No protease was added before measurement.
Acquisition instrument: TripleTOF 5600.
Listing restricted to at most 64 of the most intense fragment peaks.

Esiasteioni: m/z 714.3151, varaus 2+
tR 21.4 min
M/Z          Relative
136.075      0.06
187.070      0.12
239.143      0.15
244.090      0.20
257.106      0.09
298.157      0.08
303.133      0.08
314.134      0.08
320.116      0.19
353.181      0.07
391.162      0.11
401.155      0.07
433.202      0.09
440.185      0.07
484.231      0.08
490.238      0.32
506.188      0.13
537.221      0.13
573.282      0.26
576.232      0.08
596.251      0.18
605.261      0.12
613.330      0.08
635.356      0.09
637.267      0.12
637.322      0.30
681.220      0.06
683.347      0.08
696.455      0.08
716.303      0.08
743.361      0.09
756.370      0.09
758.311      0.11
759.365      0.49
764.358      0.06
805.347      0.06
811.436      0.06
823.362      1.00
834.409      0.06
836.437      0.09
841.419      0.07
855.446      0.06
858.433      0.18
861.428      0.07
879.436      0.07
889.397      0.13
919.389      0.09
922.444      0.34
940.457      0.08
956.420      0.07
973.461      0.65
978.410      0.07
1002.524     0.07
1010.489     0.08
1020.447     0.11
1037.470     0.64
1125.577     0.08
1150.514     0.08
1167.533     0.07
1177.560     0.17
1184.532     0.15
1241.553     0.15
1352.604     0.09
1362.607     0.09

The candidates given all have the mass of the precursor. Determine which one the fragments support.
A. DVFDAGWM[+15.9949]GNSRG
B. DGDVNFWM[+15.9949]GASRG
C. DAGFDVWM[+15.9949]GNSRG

DAGFDVWM[+15.9949]GNSRG, option C.

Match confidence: secure
Annotation: 187.070 b2+, 244.090 b3+, 391.162 b4+, 433.202 y4+, 490.238 y5+, 506.188 b5+, 573.282 y6-CH4SO+, 605.261 b6+, 637.267 y6+, 759.365 y7-CH4SO+, 805.347 y7-H2O+, 823.362 y7+, 858.433 y8-CH4SO+, 922.444 y8+, 973.461 y9-CH4SO+, 1020.447 y9-NH3+, 1037.470 y9+, 1167.533 y10-NH3+, 1177.560 y11-CH4SO+, 1184.532 y10+, 1241.553 y11+, 1352.604 b12+